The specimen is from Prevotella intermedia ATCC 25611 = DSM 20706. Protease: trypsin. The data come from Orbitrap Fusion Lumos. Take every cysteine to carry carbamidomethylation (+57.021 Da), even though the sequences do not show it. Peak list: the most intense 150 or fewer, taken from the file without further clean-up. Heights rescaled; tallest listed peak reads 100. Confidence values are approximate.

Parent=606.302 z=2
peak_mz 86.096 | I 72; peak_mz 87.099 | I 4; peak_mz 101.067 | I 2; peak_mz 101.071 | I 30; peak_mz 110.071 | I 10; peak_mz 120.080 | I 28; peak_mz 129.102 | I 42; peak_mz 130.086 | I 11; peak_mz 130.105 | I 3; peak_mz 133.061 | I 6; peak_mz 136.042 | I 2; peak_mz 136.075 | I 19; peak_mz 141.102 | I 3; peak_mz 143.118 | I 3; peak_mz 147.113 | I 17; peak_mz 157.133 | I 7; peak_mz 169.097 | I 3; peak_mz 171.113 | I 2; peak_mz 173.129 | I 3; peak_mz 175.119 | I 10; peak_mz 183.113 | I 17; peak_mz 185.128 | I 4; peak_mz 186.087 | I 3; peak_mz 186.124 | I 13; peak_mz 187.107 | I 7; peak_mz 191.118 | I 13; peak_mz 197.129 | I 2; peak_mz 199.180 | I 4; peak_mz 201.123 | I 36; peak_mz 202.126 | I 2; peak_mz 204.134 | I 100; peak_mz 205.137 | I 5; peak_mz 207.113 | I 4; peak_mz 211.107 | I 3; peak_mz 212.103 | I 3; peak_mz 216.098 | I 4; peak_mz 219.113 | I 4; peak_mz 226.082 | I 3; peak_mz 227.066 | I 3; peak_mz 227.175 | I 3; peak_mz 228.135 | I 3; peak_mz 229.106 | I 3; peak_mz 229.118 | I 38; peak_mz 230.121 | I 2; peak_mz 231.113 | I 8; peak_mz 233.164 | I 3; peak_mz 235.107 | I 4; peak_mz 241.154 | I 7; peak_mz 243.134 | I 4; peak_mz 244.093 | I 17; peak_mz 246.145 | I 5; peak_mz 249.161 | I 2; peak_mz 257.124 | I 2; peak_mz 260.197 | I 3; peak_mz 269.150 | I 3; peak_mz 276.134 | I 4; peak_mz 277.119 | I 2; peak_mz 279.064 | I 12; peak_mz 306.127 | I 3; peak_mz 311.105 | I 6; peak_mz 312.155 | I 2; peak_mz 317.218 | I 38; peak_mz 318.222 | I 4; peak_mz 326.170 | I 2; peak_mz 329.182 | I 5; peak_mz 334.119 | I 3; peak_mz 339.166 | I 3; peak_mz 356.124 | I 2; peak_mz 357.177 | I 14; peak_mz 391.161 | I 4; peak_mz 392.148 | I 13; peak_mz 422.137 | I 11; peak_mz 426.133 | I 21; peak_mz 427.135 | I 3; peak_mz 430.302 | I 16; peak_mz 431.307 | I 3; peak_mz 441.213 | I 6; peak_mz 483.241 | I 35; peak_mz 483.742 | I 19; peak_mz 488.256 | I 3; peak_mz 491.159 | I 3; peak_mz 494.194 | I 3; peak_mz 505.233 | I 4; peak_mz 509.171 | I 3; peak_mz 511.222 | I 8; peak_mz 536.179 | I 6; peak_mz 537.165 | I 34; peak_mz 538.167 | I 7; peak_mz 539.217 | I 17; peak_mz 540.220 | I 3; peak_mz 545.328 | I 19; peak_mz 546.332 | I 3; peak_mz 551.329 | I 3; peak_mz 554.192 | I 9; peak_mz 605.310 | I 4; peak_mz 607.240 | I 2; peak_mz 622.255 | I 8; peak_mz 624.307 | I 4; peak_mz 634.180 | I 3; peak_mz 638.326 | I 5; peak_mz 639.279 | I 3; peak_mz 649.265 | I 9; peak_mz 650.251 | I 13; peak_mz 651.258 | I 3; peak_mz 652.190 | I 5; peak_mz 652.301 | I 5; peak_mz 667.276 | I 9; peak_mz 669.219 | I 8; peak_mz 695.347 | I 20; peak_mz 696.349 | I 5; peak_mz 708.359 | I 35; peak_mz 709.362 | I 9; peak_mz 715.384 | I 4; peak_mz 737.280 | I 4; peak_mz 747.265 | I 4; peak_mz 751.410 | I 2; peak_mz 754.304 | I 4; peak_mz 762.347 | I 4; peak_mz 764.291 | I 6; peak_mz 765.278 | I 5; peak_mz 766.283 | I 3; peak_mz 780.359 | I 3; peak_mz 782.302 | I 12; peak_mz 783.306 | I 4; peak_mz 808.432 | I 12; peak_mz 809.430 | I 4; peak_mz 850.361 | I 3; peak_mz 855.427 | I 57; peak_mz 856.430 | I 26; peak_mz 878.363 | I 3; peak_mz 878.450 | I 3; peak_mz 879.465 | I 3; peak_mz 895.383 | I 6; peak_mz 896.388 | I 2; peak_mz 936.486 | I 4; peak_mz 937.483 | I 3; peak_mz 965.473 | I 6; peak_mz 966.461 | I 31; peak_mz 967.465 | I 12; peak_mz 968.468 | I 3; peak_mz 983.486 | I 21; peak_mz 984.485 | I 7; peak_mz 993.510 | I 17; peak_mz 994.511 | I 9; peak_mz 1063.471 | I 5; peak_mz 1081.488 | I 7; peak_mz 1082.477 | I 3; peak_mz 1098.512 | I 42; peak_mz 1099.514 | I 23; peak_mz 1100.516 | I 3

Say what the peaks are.
147.113 y1
204.134 y2
317.218 y3
430.302 y4
545.328 y5
708.359 y6
855.427 y7
983.486 y8
1098.512 y9
229.118 b2
357.177 b3
667.276 b5
782.302 b6
895.383 b7
129.102 y1-H2O
130.086 y1-NH3
186.124 y2-H2O
187.107 y2-NH3
965.473 y8-H2O
966.461 y8-NH3
483.241 y8-H2O++
1081.488 y9-NH3
211.107 b2-H2O
339.166 b3-H2O
649.265 b5-H2O
650.251 b5-NH3
764.291 b6-H2O
765.278 b6-NH3
878.363 b7-NH3
201.123 a2
329.182 a3
639.279 a5
754.304 a6
143.118 internal IG-CO
171.113 internal IG
199.180 internal LI-CO
216.098 internal DQ-CO
227.175 internal LI
244.093 internal DQ
276.134 internal QF
279.064 internal M[+31.9898]D
311.105 internal FM[+31.9898]
391.161 internal DQF
392.148 internal M[+31.9898]DL
426.133 internal FM[+31.9898]D
505.233 internal M[+31.9898]DLI
539.217 internal FM[+31.9898]DL
554.192 internal DQFM[+31.9898]
86.096 Imm-L/I
101.071 Imm-Q
120.080 Imm-F
87.099 Imm-L/I 13C
130.105 y1-H2O 13C
202.126 a2 13C
205.137 y2 13C
230.121 b2 13C
318.222 y3 13C
427.135 internal FM[+31.9898]D 13C
431.307 y4 13C
483.742 y8-H2O++ 13C
540.220 internal FM[+31.9898]DL 13C
546.332 y5 13C
651.258 b5-NH3 13C
709.362 y6 13C
766.283 b6-NH3 13C
783.306 b6 13C
856.430 y7 13C
896.388 b7 13C
967.465 y8-NH3 13C
968.468 y8-NH3 13C2
984.485 y8 13C
1099.514 y9 13C
1100.516 y9 13C2

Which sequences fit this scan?
LDQFM[+31.9898]DLIGK (prob. 90%)

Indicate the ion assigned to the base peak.
m/z: 204.134 | Ion: y2 | Description: the last 2 residues (GK), charge 1+

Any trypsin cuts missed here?
None were missed.

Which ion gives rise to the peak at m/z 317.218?
The ion at m/z 317.218 is y3, corresponding to the last 3 residues (IGK), charge 1+.

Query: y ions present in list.
y1, y2, y3, y4, y5, y6, y7, y8 and y9.